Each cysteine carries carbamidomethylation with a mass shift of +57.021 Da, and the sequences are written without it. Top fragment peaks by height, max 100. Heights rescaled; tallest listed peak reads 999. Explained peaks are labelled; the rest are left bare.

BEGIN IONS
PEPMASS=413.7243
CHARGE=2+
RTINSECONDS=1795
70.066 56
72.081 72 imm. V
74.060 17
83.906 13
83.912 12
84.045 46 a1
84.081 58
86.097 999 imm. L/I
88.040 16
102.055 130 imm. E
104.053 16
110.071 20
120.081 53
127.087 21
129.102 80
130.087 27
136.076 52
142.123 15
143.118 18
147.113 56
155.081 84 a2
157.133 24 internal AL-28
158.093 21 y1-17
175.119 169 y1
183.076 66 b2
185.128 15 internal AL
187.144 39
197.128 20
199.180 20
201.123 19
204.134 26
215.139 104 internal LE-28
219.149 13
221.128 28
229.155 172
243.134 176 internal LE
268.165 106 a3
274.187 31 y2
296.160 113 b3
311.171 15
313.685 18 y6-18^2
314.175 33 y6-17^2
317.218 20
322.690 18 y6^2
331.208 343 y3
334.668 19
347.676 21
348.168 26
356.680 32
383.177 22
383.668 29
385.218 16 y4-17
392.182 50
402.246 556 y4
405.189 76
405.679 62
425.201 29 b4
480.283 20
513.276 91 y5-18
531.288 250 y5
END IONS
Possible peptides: {"[Gln->pyro-Glu]-QALEAGVR": "99%"}
Modifications: cyclisation to pyroglutamate on the N-terminus; Elemental formula: C35H59N11O12; Cleavages seen: 6 of 7; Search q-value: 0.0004; Protein match: Trifunctional purine biosynthetic protein adenosine-3 (PSYICH_LOCUS6474, A0A9P0CQ12); Location: 927-934; Protein's organism: Psylliodes chrysocephalus; Precursor neutral mass: 825.434 Da

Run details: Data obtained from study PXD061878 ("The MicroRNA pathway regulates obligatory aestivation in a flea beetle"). Origin (species): Psylliodes chrysocephalus. The peptides result from digestion with trypsin. Run on Q Exactive, fragmented with HCD.